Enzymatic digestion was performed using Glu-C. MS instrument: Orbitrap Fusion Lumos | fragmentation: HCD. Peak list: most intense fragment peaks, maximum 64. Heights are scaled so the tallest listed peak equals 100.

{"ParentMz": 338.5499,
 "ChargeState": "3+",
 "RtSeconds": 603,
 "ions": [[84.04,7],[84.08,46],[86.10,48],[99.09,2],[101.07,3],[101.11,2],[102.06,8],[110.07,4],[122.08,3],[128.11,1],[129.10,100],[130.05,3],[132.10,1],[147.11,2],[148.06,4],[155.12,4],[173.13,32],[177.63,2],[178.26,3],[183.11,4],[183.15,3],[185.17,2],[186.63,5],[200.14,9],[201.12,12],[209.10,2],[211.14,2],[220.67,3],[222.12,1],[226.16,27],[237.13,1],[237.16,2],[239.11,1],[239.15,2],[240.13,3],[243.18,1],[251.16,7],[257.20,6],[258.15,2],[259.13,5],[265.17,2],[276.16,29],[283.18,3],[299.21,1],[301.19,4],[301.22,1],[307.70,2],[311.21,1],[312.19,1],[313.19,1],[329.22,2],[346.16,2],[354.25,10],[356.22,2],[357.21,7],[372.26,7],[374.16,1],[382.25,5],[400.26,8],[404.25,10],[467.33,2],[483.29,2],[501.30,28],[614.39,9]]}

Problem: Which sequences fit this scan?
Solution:
- AKTVLPKKE [very high]

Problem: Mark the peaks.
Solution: 84.04 (imm(E-H2O)), 84.08 (imm(K-NH3)), 86.10 (imm(L/I)), 101.11 (imm(K)), 102.06 (imm(E)), 130.05 (y1-H2O), 148.06 (y1), 183.11 (b2-NH3), 200.14 (b2), 251.16 (y4^2), 258.15 (y2-H2O), 259.13 (y2-NH3), 276.16 (y2), 283.18 (b3-H2O), 301.19 (b3), 307.70 (y5^2), 311.21 (int KTV-H2O), 329.22 (int KTV), 354.25 (int PKK), 372.26 (a4), 382.25 (b4-H2O), 400.26 (b4), 404.25 (y3), 467.33 (int LPKK), 483.29 (y4-H2O), 501.30 (y4), 614.39 (y5)

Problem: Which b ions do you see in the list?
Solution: b2, b3 and b4.

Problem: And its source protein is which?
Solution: Ribosome biogenesis protein SLX9 homolog (SLX9, Q9NSI2), residues 98 to 106.

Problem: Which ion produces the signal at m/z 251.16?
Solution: The peak at m/z 251.16 comes from y4^2, that is, the last 4 residues (PKKE), charge 2+.